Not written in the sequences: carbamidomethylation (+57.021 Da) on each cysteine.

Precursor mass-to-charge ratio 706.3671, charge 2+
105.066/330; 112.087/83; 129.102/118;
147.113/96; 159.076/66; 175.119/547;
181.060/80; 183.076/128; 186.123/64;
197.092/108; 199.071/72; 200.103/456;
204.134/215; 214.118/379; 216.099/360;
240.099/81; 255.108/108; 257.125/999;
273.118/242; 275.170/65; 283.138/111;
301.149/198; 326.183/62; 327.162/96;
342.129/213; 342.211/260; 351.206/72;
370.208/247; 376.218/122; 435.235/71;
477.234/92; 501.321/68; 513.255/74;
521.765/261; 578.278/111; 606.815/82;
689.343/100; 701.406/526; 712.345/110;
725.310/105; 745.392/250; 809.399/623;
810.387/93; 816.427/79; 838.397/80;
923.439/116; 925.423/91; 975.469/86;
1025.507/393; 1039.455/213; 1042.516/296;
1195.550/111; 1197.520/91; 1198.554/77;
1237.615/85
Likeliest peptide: AQGLPEDAEGLRR
Probability: 99%
Modified residues: none
Elemental formula: C58H98N20O21
Explained intensity: 48%
Cleavages seen: 7 of 12
Protein: Carbamoyl phosphate synthase large chain (carB, A1B380)
Organism: Paracoccus denitrificans
Assignments:
105.066/330 <unassigned>; 112.087/83 <immonium R-NH3>; 129.102/118 <unassigned>;
147.113/96 <unassigned>; 159.076/66 <unassigned>; 175.119/547 <y1>;
181.060/80 <unassigned>; 183.076/128 <b2-NH3>; 186.123/64 <unassigned>;
197.092/108 <unassigned>; 199.071/72 <unassigned>; 200.103/456 <b2>;
204.134/215 <unassigned>; 214.118/379 <unassigned>; 216.099/360 <unassigned>;
240.099/81 <b3-NH3>; 255.108/108 <unassigned>; 257.125/999 <b3>;
273.118/242 <unassigned>; 275.170/65 <unassigned>; 283.138/111 <unassigned>;
301.149/198 <unassigned>; 326.183/62 <unassigned>; 327.162/96 <unassigned>;
342.129/213 <int PED>; 342.211/260 <a4>; 351.206/72 <y6++>;
370.208/247 <b4>; 376.218/122 <unassigned>; 435.235/71 <unassigned>;
477.234/92 <unassigned>; 501.321/68 <y4>; 513.255/74 <y9-NH3++>;
521.765/261 <y9++>; 578.278/111 <unassigned>; 606.815/82 <y11++>;
689.343/100 <unassigned>; 701.406/526 <y6>; 712.345/110 <unassigned>;
725.310/105 <unassigned>; 745.392/250 <unassigned>; 809.399/623 <unassigned>;
810.387/93 <unassigned>; 816.427/79 <y7>; 838.397/80 <unassigned>;
923.439/116 <unassigned>; 925.423/91 <unassigned>; 975.469/86 <unassigned>;
1025.507/393 <y9-NH3>; 1039.455/213 <unassigned>; 1042.516/296 <y9>;
1195.550/111 <unassigned>; 1197.520/91 <unassigned>; 1198.554/77 <unassigned>;
1237.615/85 <b12>
Likely co-fragmented peptide: VNSANSLM(ox)SDTAGK (2+), giving y1 147.113, y2 204.134, b2 214.118, y3 275.170, b3 301.149, y4 376.218, y6 578.278, y7 725.310, y8 838.397, y9 925.423

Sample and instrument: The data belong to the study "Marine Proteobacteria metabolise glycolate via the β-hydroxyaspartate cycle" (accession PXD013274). Species of origin: Paracoccus denitrificans PD1222. Sample conditions: strain: PD1222; material: cells; time: mid-exponential phase; extract: SDS lysate, tryptic peptides (SP3). Cleavage enzyme: trypsin. Data acquired on Q Exactive.